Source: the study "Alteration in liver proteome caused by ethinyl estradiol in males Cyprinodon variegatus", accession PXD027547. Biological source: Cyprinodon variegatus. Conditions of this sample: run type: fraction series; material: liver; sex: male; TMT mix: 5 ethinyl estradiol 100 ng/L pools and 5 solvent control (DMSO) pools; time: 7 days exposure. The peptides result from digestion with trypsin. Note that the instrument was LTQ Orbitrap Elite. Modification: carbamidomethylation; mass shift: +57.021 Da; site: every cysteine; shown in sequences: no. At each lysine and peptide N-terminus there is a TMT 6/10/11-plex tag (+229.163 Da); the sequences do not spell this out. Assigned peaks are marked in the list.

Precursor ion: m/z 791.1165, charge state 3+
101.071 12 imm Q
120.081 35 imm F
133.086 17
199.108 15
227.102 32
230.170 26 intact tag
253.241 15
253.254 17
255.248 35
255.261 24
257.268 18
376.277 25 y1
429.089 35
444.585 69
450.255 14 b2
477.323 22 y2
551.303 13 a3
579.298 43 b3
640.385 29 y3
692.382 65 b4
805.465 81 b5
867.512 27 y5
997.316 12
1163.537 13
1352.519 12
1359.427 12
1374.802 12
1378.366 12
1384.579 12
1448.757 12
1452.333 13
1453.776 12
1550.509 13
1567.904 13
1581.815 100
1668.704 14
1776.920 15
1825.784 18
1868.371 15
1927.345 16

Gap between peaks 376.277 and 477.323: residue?
With a residue mass of 101.048, threonine (T) matches the gap of 101.046.

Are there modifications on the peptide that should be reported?
Modifications to report: none.

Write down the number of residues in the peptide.
Number of residues: 16.

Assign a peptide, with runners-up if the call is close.
GYELLFQPEVVNIYTK, probability 99%

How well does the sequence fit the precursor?
Referenced to the computed m/z of 791.1153, the error is +1.5 ppm.